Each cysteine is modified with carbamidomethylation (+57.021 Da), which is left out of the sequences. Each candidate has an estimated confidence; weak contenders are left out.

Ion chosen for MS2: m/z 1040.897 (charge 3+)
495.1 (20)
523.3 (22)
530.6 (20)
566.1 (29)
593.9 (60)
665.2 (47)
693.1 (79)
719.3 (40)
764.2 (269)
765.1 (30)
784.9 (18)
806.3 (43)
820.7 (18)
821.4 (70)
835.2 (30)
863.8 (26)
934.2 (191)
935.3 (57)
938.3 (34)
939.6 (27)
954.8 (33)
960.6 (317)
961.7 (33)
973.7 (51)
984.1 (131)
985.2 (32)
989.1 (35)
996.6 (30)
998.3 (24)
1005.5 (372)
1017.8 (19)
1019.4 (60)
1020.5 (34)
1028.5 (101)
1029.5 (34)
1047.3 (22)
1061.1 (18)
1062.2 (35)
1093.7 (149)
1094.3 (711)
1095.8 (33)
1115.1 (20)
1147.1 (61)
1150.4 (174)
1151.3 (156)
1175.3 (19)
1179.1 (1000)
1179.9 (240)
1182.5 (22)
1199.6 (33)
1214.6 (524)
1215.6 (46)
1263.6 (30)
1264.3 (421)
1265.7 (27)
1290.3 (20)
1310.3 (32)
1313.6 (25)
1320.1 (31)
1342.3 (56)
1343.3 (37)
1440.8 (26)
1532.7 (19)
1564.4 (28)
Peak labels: y16++ at 938.3, y19++ +IPT at 1094.3, y20++ +I at 1150.4, y21++ +G at 1179.1, y22++ +A at 1214.6, y23++ +V at 1264.3, y24++ +V at 1313.6, y27+++ +PVG at 960.6, y28+++ +A at 984.1, b6 at 495.1, b7 +V at 593.9, b8 +V at 693.1, b9 +A at 764.2, b11 +GI at 934.2, b12 +I at 1047.3, y18-H2O++ at 1028.5, b9 13C at 765.1, b11 13C at 935.3
Rank 1: VAAPVGVVAGIIPTTNPTSTTIFKAM(+15.99)ICM(+15.99)K (confidence 0.90)
Modified residues: oxidation on M26 and oxidation on M29 | Formula: C138H234N34O41S3 | Share of listed intensity explained: 65% | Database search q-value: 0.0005 | Source protein: Aldehyde-alcohol dehydrogenase (C8U37_1337, A0A2T5I843) | Residues: 112-141

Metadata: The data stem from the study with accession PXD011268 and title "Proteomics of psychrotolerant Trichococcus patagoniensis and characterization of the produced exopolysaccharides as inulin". Material from Trichococcus patagoniensis was analysed. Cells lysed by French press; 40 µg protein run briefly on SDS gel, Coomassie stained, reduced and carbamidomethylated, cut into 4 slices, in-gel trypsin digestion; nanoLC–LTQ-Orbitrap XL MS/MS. Experimental condition: strain: DSM 18806T; material: cells; treatment: growth at 30 °C; extract: French press lysate, in-gel tryptic digest; fraction: gel slice a. Proteins were proteolysed with trypsin. The method of fragmentation was CID. Fragment masses are of low resolution, good to about 0.5 m/z.